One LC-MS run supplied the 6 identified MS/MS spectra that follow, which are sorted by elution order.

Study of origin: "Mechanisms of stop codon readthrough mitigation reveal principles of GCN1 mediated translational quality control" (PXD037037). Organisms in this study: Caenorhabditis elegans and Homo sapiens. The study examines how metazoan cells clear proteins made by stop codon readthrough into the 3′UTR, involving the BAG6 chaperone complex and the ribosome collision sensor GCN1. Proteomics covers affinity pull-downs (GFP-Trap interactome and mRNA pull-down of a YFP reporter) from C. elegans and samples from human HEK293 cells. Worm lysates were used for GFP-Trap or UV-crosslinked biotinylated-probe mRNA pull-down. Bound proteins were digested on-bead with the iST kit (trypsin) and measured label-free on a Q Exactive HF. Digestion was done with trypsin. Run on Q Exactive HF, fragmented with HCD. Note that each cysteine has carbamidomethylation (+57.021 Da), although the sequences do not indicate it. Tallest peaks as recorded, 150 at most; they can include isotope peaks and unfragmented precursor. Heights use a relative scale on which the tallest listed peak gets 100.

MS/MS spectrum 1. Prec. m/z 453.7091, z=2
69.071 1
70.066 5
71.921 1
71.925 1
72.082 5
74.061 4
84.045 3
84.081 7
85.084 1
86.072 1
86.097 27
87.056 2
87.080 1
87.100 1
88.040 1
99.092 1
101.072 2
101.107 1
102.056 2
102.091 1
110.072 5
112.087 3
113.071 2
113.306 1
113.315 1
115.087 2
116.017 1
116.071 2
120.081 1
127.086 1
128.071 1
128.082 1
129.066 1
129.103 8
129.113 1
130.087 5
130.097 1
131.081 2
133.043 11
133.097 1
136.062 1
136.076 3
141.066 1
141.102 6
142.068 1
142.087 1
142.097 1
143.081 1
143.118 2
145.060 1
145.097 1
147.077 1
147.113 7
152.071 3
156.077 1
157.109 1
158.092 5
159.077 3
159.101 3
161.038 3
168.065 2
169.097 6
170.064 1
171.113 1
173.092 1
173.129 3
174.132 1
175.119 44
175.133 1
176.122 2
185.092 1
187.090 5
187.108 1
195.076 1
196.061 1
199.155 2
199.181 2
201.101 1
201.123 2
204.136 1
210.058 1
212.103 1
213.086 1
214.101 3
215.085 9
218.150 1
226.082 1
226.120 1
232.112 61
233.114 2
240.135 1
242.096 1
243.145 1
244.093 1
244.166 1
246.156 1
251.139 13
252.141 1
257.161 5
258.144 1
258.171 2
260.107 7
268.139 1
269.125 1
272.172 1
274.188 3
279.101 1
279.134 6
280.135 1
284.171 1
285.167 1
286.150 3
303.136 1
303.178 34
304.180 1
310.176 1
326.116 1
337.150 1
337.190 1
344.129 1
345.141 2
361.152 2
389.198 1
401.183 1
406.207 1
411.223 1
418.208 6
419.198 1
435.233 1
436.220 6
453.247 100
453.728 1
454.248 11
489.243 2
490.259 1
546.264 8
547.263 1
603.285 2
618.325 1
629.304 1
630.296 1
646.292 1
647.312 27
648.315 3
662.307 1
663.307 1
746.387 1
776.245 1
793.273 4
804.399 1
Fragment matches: Imm-V = 72.082, Imm-T = 74.061, Imm-Q-NH3 = 84.045, Imm-D = 88.040, Imm-Q = 101.072, Imm-R-NH3 = 112.087, internal-GA = 129.066, Imm-R = 129.113, internal-TG-CO = 131.081, a1+ = 133.043, internal-TG-H2O = 141.066, y1-H2O+ = 157.109, y1-NH3+ = 158.092, internal-TG = 159.077, internal-VT-CO = 173.129, internal-VT-CO iso1 = 174.132, y1+ = 175.119, y1+ iso1 = 176.122, internal-VT = 201.123, a2+ = 232.112, a2+ iso1 = 233.114, internal-VTG-H2O = 240.135, b2-H2O+ = 242.096, internal-DQ = 244.093, internal-VTG = 258.144, b2+ = 260.107, y2-H2O+ = 285.167, y2-NH3+ = 286.150, y2+ = 303.178, y2+ iso1 = 304.180, internal-TGAD = 345.141, b3+ = 361.152, y3-NH3+ = 401.183, y3+ = 418.208, y4+ = 489.243, y5+ = 546.264, y5+ iso1 = 547.263, y6-H2O+ = 629.304, y6+ = 647.312, y6+ iso1 = 648.315, y7+ = 746.387
Peptide call: CVTGADQR, 99%
Elemental formula: C34H59N13O14S; Calculated mass: 905.4025 Da; Precursor error: +1.2 ppm; From protein: Polypeptide N-acetylgalactosaminyltransferase 3 (gly-3, P34678)

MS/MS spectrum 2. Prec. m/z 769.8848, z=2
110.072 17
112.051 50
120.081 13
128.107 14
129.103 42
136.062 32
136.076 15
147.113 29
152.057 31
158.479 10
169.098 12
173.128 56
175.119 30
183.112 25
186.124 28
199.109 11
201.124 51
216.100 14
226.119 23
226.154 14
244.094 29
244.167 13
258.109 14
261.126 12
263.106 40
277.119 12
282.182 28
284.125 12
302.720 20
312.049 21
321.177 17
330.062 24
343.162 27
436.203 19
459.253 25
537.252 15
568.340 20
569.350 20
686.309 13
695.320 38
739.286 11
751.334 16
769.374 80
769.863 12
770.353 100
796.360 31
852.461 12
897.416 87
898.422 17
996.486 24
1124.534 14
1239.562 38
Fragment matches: y1-H2O+ = 129.103, y1+ = 147.113, a2+ = 173.128, b2-H2O+ = 183.112, b2+ = 201.124, internal-DQ-CO = 216.100, internal-DQ = 244.094, b3-H2O+ = 282.182, y3+ = 321.177, internal-VDQ = 343.162, y4+ = 436.203, y5+ = 537.252, y7+ = 695.320, y8+ = 796.360, y9+ = 897.416, y9+ iso1 = 898.422, y10+ = 996.486, y11+ = 1124.534, y12+ = 1239.562
Peptide call: VTVDQVTTGTTDSSK, 99%
Elemental formula: C62H107N17O28; Calculated mass: 1537.7471 Da; Precursor error: +5.1 ppm; From protein: Globin domain-containing protein (glb-17, D0VWM4)

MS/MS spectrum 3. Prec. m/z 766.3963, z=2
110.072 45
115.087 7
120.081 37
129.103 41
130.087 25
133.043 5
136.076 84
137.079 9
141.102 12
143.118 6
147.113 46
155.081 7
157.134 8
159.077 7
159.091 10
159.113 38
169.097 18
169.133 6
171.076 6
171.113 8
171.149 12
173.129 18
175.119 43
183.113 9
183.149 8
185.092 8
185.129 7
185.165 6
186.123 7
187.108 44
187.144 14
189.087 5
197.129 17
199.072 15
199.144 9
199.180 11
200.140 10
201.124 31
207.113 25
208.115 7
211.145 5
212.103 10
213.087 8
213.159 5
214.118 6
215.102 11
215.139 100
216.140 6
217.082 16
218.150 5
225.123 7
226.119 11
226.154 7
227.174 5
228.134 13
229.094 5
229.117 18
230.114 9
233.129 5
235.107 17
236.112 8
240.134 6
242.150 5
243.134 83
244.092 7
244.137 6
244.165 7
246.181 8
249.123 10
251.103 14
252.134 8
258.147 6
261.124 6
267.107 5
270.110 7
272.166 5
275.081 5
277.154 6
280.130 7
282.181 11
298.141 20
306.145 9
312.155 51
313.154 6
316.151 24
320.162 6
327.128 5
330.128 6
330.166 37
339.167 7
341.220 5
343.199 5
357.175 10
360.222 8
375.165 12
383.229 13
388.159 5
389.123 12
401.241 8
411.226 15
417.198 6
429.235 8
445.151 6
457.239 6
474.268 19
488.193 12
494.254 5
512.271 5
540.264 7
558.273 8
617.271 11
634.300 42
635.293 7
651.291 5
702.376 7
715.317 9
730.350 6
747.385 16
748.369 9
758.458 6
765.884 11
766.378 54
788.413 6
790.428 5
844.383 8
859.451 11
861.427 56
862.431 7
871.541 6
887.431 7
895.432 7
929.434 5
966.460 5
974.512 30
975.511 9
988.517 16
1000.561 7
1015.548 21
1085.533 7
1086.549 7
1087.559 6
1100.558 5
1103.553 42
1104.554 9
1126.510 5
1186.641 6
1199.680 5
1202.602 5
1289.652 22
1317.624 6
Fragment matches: y1-H2O+ = 129.103, y1-NH3+ = 130.087, Imm-C(cam) = 133.043, y1+ = 147.113, a2+ = 215.139, a2+ iso1 = 216.140, b2-H2O+ = 225.123, b2+ = 243.134, b2+ iso1 = 244.137, y2+ = 246.181, internal-ESV-H2O = 298.141, b3-H2O+ = 312.155, internal-ESV = 316.151, b3+ = 330.166, internal-EIN-H2O = 339.167, internal-INI = 341.220, y3-NH3+ = 343.199, internal-EIN = 357.175, y3+ = 360.222, internal-CNN = 389.123, a4+ = 401.241, b4-H2O+ = 411.226, b4+ = 429.235, y4-NH3+ = 457.239, y4+ = 474.268, internal-CNNV = 488.193, b5-H2O+ = 540.264, b5+ = 558.273, y5-NH3+ = 617.271, y5+ = 634.300, y6-NH3+ = 730.350, y6+ = 747.385, y7+ = 861.427, y7+ iso1 = 862.431, y8+ = 974.512, y8+ iso1 = 975.511, y9-H2O+ = 1085.533, y9+ = 1103.553, y9+ iso1 = 1104.554, y11+ = 1289.652
Peptide call: LESVEINICNNVK, 99%
Elemental formula: C64H110N18O23S; Calculated mass: 1530.7712 Da; Precursor error: +4.5 ppm; From protein: DUF38 domain-containing protein (CELE_F10A3.17, A7LPJ5)

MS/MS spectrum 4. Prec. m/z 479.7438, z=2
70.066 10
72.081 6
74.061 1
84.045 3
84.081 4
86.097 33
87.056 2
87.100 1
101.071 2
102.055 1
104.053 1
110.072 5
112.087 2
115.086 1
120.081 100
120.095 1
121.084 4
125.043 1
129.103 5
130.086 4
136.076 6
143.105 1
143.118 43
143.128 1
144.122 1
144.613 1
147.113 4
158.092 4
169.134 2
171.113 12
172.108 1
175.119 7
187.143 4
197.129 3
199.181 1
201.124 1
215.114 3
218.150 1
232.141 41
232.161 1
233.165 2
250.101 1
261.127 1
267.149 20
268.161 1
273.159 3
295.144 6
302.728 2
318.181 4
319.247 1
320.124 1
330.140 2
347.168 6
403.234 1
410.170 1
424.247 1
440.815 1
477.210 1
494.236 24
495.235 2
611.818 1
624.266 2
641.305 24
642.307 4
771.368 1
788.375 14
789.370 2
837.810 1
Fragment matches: Imm-L/I = 86.097, Imm-L/I iso1 = 87.100, Imm-R-NH3 = 112.087, Imm-F = 120.081, Imm-F iso1 = 121.084, a2+ = 143.118, a2+ iso1 = 144.122, y1-NH3+ = 158.092, b2+ = 171.113, y1+ = 175.119, y2-NH3+ = 215.114, y2+ = 232.141, internal-FF-CO = 267.149, internal-FF = 295.144, b3+ = 318.181, internal-FDG = 320.124, y3-NH3+ = 330.140, y3+ = 347.168, internal-FFD = 410.170, y4-NH3+ = 477.210, y4+ = 494.236, y4+ iso1 = 495.235, y5+ = 641.305, y5+ iso1 = 642.307, y6+ = 788.375
Peptide call: GLFFFDGR, 99%
Elemental formula: C47H63N11O11; Calculated mass: 957.4709 Da; Precursor error: +2.3 ppm

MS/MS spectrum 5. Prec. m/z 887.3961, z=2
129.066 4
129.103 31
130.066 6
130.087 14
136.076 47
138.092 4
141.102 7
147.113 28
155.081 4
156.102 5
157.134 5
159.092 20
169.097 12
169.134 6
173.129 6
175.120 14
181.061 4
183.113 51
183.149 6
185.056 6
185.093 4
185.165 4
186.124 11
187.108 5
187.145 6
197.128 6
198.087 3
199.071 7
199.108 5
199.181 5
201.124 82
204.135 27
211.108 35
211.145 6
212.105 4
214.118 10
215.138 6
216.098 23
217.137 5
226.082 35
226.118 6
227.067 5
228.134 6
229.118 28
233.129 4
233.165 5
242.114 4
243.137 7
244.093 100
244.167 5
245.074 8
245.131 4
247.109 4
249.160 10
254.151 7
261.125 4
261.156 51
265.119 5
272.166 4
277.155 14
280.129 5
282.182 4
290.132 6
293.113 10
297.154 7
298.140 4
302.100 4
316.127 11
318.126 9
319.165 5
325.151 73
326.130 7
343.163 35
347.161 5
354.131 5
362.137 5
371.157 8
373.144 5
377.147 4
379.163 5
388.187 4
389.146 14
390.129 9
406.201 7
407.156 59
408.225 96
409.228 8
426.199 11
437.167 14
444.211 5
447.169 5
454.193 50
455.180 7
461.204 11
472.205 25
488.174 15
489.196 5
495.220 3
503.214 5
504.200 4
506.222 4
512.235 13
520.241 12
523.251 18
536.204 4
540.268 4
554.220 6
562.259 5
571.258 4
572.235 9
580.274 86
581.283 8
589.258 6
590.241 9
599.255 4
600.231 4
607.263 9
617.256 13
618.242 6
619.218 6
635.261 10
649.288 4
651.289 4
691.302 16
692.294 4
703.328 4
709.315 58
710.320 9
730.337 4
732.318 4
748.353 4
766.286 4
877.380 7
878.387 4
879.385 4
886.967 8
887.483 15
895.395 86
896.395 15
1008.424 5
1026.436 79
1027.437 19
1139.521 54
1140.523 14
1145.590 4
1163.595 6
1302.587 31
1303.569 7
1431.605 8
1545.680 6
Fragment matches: y1-H2O+ = 129.103, y1-NH3+ = 130.087, Imm-Y = 136.076, y1+ = 147.113, Imm-W = 159.092, y2-H2O+ = 186.124, y2-NH3+ = 187.108, a2+ = 201.124, y2+ = 204.135, b2-H2O+ = 211.108, internal-VN = 214.118, internal-NE-CO = 216.098, internal-LM-CO = 217.137, internal-NE-H2O = 226.082, b2+ = 229.118, internal-NE = 244.093, internal-LM = 245.131, internal-YL-CO = 249.160, y3+ = 261.156, internal-EY-CO = 265.119, internal-YL = 277.155, internal-MW-CO = 290.132, internal-EY = 293.113, internal-EGD = 302.100, internal-WE = 316.127, internal-MW = 318.126, b3-H2O+ = 325.151, b3+ = 343.163, internal-GDFG = 377.147, internal-EYL-H2O = 388.187, internal-NEY-H2O = 389.146, internal-EYL = 406.201, internal-NEY = 407.156, y4+ = 408.225, y4+ iso1 = 409.228, a4+ = 444.211, internal-MWE = 447.169, b4-H2O+ = 454.193, b4-NH3+ = 455.180, b4+ = 472.205, y5-NH3+ = 506.222, internal-NEYL = 520.241, y5+ = 523.251, y6-H2O+ = 562.259, y6+ = 580.274, y6+ iso1 = 581.283, b5-H2O+ = 617.256, b5-NH3+ = 618.242, y7-H2O+ = 691.302, y7-NH3+ = 692.294, y7+ = 709.315, y7+ iso1 = 710.320, b6-H2O+ = 730.337, b6+ = 748.353, y8-H2O+ = 877.380, y8-H2O+ iso1 = 878.387, y8-H2O+ iso2 = 879.385, y8+ = 895.395, y8+ iso1 = 896.395, y9-H2O+ = 1008.424, y9+ = 1026.436, y9+ iso1 = 1027.437, y10+ = 1139.521, y10+ iso1 = 1140.523, y11+ = 1302.587, y13+ = 1545.680
Peptide call: EVNEYLMWEGDFGGK, 99%
Elemental formula: C80H112N18O26S; Calculated mass: 1772.7716 Da; Precursor error: +3.4 ppm; From protein: Probable elongation factor 1-gamma (eef-1G, P54412)

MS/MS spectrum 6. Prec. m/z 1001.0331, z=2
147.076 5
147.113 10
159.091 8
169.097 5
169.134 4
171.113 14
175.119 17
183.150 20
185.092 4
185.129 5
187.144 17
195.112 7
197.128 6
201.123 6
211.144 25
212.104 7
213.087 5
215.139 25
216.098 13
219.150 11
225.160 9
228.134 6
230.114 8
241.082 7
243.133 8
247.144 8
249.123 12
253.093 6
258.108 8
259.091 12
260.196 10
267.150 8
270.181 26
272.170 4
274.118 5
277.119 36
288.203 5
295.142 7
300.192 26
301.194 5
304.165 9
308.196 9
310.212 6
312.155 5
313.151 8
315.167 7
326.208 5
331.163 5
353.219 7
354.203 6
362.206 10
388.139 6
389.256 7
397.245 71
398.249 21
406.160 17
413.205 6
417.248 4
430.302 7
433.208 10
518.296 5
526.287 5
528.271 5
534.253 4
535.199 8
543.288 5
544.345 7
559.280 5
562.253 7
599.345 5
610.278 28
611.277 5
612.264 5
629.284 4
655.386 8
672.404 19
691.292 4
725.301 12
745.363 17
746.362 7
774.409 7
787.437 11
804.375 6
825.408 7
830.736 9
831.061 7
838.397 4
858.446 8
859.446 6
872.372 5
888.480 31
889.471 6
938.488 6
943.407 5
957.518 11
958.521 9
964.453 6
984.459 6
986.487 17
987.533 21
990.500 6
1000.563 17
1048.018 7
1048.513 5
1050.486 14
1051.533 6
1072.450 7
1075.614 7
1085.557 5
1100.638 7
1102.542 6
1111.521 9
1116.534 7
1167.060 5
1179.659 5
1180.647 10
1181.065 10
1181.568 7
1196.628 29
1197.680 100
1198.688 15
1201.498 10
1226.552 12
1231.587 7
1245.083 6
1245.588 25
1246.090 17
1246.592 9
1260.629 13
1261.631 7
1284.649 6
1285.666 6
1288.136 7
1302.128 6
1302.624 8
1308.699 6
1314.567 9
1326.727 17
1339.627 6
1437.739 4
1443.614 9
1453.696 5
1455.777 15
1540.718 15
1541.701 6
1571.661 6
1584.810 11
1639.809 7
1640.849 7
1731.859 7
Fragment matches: y1+ = 147.113, b2+ = 171.113, y2+ = 260.196, b3+ = 270.181, internal-GVF = 304.165, internal-PLV = 310.212, a4+ = 389.256, internal-FEE = 406.160, b4+ = 417.248, y4+ = 430.302, internal-GVFE = 433.208, internal-PLVTD = 526.287, internal-FEEE = 535.199, y5+ = 544.345, y11++ = 599.345, y6-NH3+ = 655.386, y6+ = 672.404, y7+ = 787.437, b7+ = 804.375, y8+ = 888.480, y9+ = 987.533, y10+ = 1100.638, y11-H2O+ = 1179.659, y11-NH3+ = 1180.647, b11-H2O+ = 1196.628, y11+ = 1197.680, y11+ iso1 = 1198.688, y12-H2O+ = 1308.699, y12+ = 1326.727, y13-H2O+ = 1437.739, y13+ = 1455.777, y14+ = 1584.810, y15+ = 1731.859
Peptide call: IGVFEEEPLVTDQNGILK, 99%
Elemental formula: C90H145N21O30; Calculated mass: 2000.0466 Da; Precursor error: +2.5 ppm; From protein: Protein containing ALS2cr12 (ALS2CR12) signature (ddn-1, Q95Q93)